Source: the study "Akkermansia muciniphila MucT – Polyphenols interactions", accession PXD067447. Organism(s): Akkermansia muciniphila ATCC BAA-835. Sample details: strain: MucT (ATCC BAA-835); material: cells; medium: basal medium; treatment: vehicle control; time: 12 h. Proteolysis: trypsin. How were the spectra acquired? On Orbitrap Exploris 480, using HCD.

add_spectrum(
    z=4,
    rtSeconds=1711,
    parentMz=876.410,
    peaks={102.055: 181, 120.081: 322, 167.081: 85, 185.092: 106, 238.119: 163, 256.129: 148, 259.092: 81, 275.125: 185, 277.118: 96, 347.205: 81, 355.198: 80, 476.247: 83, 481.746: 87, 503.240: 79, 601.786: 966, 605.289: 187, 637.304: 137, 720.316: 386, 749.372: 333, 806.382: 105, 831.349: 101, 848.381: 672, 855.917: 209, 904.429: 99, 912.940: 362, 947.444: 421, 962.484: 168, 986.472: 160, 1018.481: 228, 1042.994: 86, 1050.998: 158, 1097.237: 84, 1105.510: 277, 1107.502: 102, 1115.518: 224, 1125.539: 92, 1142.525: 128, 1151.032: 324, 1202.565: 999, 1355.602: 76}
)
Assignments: [(1202.57, "y11"), (601.79, "y11^2+"), (848.38, "y7"), (947.44, "y8"), (720.32, "y6"), (912.94, "b15^2+"), (749.37, "b6"), (1151.03, "b19^2+"), (120.08, "F immonium"), (1105.51, "y10"), (1018.48, "y9"), (1115.52, "b18^2+"), (855.92, "b14^2+"), (605.29, "y5"), (275.13, "b2"), (102.06, "E immonium"), (962.48, "b8"), (238.12, "int(APS-H2O)"), (986.47, "b16^2+"), (1051.00, "b17^2+"), (256.13, "int(APS)"), (637.30, "y12^2+"), (1142.53, "b19-NH3^2+"), (185.09, "int(PS)"), (806.38, "b13^2+"), (831.35, "y7-NH3"), (904.43, "b15-NH3^2+"), (277.12, "int(FE)"), (1125.54, "b9"), (481.75, "b8^2+"), (167.08, "int(PS-H2O)"), (476.25, "y4"), (259.09, "int(EE)"), (347.21, "y3"), (355.20, "int(PSAV)"), (503.24, "b4"), (1355.60, "b11")]
Hits:
- HHLDVFVNYDDKQVNFEEAPSAVQDEETAR (confident, 99%)
Modified residues: none; Calculated mass: 3501.6073 Da; Protein match: DNA-directed RNA polymerase subunit alpha (rpoA, B2UL53); Residues: 236-265; Order not fixed by the main ion series: L3-D4, V5-F6, V7-N8, K12-Q13, T28-R30